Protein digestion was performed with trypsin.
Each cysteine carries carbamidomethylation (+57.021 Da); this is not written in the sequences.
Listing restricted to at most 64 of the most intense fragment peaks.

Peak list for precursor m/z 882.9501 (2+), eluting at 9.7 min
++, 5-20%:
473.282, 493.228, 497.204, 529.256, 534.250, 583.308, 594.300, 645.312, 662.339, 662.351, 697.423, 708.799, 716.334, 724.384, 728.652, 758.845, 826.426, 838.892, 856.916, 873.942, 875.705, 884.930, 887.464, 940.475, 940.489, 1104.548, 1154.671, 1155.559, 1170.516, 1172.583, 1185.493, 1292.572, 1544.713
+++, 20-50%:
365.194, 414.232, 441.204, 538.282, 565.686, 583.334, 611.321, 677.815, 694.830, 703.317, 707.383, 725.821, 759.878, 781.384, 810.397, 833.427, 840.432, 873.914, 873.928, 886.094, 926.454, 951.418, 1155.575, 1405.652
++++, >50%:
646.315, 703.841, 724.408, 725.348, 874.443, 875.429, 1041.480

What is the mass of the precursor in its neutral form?
It is 1763.886 Da, since (m/z − 1.00728) × 2 gives that value.

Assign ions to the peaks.
1041.480 (y(10)), 724.408 (b(6)), 874.443 (precursor-17^2), 646.315 (y(12)^2), 583.334 (a(5)), 611.321 (b(5)), 781.384 (b(14)^2), 759.878 (y(14)^2), 926.454 (y(9)), 694.830 (y(13)-17^2), 833.427 (y(15)^2), 414.232 (y(4)-17), 1405.652 (y(13)), 365.194 (int. INH), 707.383 (b(6)-17), 662.351 (y(7)), 716.334 (b(13)-17^2), 1544.713 (b(14)-17), 594.300 (b(5)-17), 873.942 (precursor-18^2), 940.489 (b(8)), 645.312 (y(7)-17), 1172.583 (b(10)-18), 493.228 (int. LDTY)

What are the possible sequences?
VFINHLDTYSSGNIGK
Posterior probability: 99%
Other candidates: -

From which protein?
Adenylate kinase 7 (Ak7, F8WIC0), residues 19 to 34.

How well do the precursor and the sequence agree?
Expected m/z 882.9494; deviation +0.8 ppm.